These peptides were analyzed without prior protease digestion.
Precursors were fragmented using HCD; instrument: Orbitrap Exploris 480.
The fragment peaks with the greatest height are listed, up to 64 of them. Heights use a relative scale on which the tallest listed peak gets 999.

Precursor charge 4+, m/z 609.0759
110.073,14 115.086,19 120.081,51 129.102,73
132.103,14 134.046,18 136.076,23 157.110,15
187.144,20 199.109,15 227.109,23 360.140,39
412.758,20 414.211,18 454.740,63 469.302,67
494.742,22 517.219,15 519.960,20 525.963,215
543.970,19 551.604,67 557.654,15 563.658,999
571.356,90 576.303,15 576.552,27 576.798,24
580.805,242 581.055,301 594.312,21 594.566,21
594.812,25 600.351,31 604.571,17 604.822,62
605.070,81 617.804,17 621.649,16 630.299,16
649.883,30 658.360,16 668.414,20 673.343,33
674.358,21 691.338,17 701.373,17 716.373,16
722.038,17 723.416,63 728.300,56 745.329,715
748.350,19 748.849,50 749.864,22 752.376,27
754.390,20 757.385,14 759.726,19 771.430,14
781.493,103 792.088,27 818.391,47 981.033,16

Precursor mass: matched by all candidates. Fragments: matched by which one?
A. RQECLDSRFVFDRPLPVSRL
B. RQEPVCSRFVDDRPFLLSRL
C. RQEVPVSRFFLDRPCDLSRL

A, that is, RQECLDSRFVFDRPLPVSRL. Looking at matched b and y ions, we get 18 for A, 3 for B and 4 for C.

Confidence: 99%
Peak assignments:
- 120.081: Imm-F
- 132.103: y1
- 414.211: b3
- 469.302: y8²⁺
- 517.219: b4
- 551.604: b13³⁺
- 563.658: y14³⁺
- 571.356: y5
- 600.351: y10²⁺
- 604.571: prec-H2O⁴⁺
- 604.822: prec-NH3⁴⁺
- 605.070: prec-NH3⁴⁺ M+1
- 617.804: b10²⁺
- 621.649: b15³⁺
- 630.299: b5
- 649.883: y11²⁺
- 691.338: b11²⁺
- 723.416: y12²⁺
- 728.300: b6-NH3
- 745.329: b6
- 748.849: b12²⁺
- 759.726: y19³⁺
- 781.493: y7
- 818.391: b13-NH3²⁺